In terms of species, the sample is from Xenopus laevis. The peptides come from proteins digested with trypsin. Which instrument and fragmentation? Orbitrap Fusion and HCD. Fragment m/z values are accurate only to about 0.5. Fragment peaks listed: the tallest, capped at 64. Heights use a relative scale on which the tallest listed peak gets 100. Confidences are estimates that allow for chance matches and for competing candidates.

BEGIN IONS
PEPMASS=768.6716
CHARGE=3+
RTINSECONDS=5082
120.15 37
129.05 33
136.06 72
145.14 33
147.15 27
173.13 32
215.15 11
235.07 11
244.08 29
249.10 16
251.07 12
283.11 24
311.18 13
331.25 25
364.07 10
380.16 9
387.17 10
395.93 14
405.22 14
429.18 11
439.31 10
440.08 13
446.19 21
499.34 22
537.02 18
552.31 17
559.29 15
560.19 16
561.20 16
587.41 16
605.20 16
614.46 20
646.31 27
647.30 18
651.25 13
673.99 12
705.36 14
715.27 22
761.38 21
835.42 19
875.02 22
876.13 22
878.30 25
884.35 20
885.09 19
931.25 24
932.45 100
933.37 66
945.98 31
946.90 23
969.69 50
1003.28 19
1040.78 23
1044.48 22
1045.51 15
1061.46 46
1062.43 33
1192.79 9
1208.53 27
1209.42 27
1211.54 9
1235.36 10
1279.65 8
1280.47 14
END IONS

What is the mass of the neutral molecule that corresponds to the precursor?
2302.993 Da, the result of (m/z minus 1.00728) times 3.

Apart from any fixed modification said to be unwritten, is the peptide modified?
No modification to report.

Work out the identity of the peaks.
y_1 +K (147.15), y_2 +P (244.08), y_3 +S (331.25), y_4 +D (446.19), y_5 +I (559.29), y_6 +S (646.31), y_7 +D (761.38), y_9 +GN (932.45), y_10 +E (1061.46), y_11 +F (1208.53), y_12 +A (1279.65), b_2 +TA (173.13), y_1-H2O (129.05), y_4-NH3 (429.18), y_10-NH3 (1044.48), b_4-H2O (405.22), b_7-H2O (878.30), a_2 (145.14), b_6-H2O or b_12²⁺ (715.27), Imm-F (120.15), Imm-Y (136.06), y_9 isotope (933.37), y_10-NH3 isotope (1045.51), y_10 isotope (1062.43)

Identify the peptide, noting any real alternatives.
TAYSYFYEAFEGNDSIDSPK [confident, 99%]

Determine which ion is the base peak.
Ion: y_9. m/z: 932.45. Corresponds to the last 9 residues (GNDSIDSPK), charge 1+.

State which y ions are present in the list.
y1, y2, y3, y4, y5, y6, y7, y9, y10, y11 and y12.

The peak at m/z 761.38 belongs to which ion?
For m/z 761.38, the assignment is y_7: the last 7 residues (DSIDSPK), charge 1+.

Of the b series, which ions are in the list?
b2.